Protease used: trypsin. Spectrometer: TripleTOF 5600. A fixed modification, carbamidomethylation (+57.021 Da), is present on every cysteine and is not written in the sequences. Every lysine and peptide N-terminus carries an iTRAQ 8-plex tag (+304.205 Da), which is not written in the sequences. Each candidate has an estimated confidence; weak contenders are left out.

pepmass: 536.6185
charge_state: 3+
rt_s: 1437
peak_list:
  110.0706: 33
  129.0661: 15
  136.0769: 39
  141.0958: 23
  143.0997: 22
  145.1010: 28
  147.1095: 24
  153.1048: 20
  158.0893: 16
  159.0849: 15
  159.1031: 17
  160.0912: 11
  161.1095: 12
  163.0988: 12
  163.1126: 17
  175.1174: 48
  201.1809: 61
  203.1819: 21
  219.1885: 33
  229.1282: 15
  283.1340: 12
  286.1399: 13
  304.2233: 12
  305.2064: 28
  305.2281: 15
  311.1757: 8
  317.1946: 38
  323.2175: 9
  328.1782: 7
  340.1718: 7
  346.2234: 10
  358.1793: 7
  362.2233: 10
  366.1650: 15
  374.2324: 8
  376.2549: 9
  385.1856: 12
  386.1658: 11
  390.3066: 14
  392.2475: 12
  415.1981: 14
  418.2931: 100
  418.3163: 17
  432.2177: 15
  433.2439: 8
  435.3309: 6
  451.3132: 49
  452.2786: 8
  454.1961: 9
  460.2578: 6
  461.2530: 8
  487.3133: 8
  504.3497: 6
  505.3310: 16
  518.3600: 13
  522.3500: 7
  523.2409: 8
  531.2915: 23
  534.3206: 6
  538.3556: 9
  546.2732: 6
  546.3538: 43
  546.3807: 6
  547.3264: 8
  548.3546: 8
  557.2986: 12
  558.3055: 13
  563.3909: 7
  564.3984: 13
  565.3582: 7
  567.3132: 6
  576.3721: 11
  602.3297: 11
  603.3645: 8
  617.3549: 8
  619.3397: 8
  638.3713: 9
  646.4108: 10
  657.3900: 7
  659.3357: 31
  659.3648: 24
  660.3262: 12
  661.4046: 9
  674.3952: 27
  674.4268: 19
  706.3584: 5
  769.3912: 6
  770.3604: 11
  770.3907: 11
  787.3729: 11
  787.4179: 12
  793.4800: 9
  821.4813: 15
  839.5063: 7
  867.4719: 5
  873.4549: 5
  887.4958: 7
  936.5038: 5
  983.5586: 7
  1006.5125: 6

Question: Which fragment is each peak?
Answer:
m/z 175.1174: y1
m/z 317.1946: y3
m/z 159.1031: y3++
m/z 432.2177: y4
m/z 531.2915: y5
m/z 602.3297: y6
m/z 659.3357: y7
m/z 787.4179: y8
m/z 418.2931: b1
m/z 546.3538: b2
m/z 674.4268: b3
m/z 821.4813: b4
m/z 158.0893: y1-NH3
m/z 229.1282: y2-NH3
m/z 415.1981: y4-NH3
m/z 769.3912: y8-H2O
m/z 770.3907: y8-NH3
m/z 657.3900: b3-NH3
m/z 390.3066: a1
m/z 518.3600: a2
m/z 646.4108: a3
m/z 286.1399: int(AVD)

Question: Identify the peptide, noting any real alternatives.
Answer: LQQFQGAVDAAR (prob. 0.99)